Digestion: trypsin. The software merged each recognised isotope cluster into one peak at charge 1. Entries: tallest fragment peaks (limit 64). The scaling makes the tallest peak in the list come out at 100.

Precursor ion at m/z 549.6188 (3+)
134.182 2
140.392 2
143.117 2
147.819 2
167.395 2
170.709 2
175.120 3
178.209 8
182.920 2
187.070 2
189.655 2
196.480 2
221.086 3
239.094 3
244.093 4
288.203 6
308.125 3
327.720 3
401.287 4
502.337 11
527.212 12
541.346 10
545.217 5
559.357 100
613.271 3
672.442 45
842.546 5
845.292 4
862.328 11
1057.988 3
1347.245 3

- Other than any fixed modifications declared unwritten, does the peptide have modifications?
  No, none to report.

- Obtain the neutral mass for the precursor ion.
  Neutral mass = 3 × (m/z − 1.00728) = 1645.835 Da.

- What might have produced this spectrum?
  ETANEMEGLLGTLIR [firm, 99%]

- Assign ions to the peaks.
  y1 175.120, internal EG 187.070, internal NE 244.093, y2 288.203, y6-H2O++ 327.720, y3 401.287, y4 502.337, b5-H2O 527.212, y5-H2O 541.346, b5 545.217, y5 559.357, y6 672.442, y8 842.546, b8-NH3 845.292, b8 862.328

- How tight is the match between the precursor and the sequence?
  Calculation gives m/z 549.6188, hence an error of 0.0 ppm.

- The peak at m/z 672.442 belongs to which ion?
  m/z 672.442 is labelled y6, which refers to the last 6 residues (LGTLIR), charge 1+.

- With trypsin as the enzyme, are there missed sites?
  None were missed.